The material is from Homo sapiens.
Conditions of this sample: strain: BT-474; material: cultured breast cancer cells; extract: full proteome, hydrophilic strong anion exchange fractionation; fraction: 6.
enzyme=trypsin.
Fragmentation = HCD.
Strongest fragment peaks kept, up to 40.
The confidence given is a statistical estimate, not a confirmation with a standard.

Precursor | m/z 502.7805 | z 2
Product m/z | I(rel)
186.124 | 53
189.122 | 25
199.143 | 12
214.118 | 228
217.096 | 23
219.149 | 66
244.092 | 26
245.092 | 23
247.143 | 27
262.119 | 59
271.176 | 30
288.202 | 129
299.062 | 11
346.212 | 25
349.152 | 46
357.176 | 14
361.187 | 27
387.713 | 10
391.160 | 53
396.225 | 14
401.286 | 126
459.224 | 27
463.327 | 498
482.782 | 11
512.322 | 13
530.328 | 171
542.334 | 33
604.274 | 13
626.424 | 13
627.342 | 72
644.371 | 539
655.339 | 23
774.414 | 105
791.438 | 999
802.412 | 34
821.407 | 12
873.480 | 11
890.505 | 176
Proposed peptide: [Carbamyl]-AVFNEILR
Confidence: 0.99
Not ruled out: none
Chemical formula: C45H73N13O13 | Calculated mass: 1003.5451 Da | Precursor mass error: +1.4 ppm | Protein match: HCLS1-binding protein 3 (HS1BP3, Q53T59) | Location: 110-117 | Organism: Homo sapiens
Ion assignments:
186.12: a2
214.12: b2
219.15: VF-CO internal
244.09: NE internal
247.14: VF internal
262.12: FN internal
271.18: y2-NH3
288.20: y2
357.18: NEI internal
361.19: b3
387.71: y6-NH3++
391.16: FNE internal
396.23: y6++
401.29: y3
512.32: y4-H2O
530.33: y4
604.27: b5
627.34: y5-NH3
644.37: y5
774.41: y6-NH3
791.44: y6
873.48: y7-NH3
890.51: y7